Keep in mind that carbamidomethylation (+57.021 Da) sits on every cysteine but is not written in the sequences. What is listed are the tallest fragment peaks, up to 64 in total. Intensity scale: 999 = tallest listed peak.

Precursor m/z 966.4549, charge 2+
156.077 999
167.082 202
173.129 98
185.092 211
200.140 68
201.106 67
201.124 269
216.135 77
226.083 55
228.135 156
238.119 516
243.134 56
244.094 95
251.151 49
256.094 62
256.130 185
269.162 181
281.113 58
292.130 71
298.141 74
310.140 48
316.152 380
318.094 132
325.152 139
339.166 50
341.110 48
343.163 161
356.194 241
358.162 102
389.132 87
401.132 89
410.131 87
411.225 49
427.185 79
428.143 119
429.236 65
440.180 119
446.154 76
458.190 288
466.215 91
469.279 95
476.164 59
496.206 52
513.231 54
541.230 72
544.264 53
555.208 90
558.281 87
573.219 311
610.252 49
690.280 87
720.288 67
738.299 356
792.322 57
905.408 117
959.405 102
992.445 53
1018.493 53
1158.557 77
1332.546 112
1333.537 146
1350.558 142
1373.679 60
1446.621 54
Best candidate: QDDSLSKSDMENIISIH
Estimated confidence: very strong, 99%
Other possibilities: n/a
Backbone bonds with an ion: 9 of 16
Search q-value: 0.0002
Protein match: Probable holocytochrome-c-type synthase (cchl-1, P53703)
Position in protein: 127-143
Neutral mass: 1930.895 Da
Stretches of unproven order: Q1-D2, D3-S4, S6-K7, S8-N12
Fragment ions:
156.08  y1+
226.08  b2-H2O+
244.09  b2+
251.15  y2-H2O+
269.16  y2+
298.14  internal DSL-H2O
316.15  internal DSL
318.09  internal DDS
341.11  b3-H2O+
356.19  y3+
428.14  b4-H2O+
446.15  b4+
469.28  y4+
541.23  b5-H2O+
959.41  b9-NH3+
1158.56  y10+
1332.55  b12-H2O+
1333.54  b12-NH3+
1350.56  b12+
1373.68  y12+
1446.62  b13-NH3+

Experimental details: The sample analysed here came from Caenorhabditis elegans. Sample conditions: strain: syp-4::ha(ie29); gfp::cosa-1(meIs8); genotype: HA-tagged SYP-4, GFP-tagged COSA-1; material: meiotic nuclei from germline; time: young adult (48 hours after L1); medium: peptone-enriched nematode growth medium with E. coli OP50; treatment: bait: anti-HA antibody (SYP-4::HA); extract: anti-HA immunoprecipitation, in-gel digestion. Digestion: chymotrypsin.